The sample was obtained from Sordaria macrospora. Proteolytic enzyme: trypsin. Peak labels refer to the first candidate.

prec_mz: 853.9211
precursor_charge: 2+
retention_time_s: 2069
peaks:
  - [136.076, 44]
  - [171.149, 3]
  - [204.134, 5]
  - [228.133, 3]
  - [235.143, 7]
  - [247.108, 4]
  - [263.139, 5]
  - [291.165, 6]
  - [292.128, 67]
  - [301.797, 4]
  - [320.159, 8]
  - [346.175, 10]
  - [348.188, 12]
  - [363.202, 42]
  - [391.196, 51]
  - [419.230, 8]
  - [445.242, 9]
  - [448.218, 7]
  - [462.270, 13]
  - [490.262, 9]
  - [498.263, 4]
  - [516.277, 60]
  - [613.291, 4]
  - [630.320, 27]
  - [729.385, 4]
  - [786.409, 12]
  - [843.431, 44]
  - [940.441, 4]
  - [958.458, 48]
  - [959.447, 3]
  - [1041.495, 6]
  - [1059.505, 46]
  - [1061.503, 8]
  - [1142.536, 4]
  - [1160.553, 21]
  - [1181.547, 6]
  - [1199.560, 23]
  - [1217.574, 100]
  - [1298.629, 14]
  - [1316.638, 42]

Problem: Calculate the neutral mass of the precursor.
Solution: Take the m/z, subtract 1.00728, multiply what remains by 2, and you get 1705.828 Da.

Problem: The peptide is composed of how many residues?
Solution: 19 residues in total.

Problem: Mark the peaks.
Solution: 136.076 imm. Y; 204.134 y2; 235.143 int. YV-CO; 263.139 int. YV; 291.165 y3; 292.128 b3; 320.159 int. GYV; 348.188 y4; 363.202 a4; 391.196 b4; 419.230 int. GYVV; 462.270 a5; 490.262 b5; 498.263 y6-H2O; 516.277 y6; 613.291 y7-NH3; 630.320 y7; 729.385 y8; 786.409 y9; 843.431 y10; 940.441 y11-H2O; 958.458 y11; 1041.495 y12-H2O; 1059.505 y12; 1142.536 y13-H2O; 1160.553 y13; 1199.560 y14-H2O; 1217.574 y14; 1298.629 y15-H2O; 1316.638 y15

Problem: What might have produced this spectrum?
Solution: AGYVVGTTN(deam)GGVNPAGSGK, probability 99%

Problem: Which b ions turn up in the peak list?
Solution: b3, b4 and b5.

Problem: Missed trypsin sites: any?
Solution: The peptide contains none.

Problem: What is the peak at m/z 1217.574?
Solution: m/z: 1217.574 | Ion: y14 | Description: the last 14 residues (GTTNGGVNPAGSGK), charge 1+

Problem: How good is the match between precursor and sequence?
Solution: Since the calculated m/z is 853.9208, the error works out to +0.3 ppm.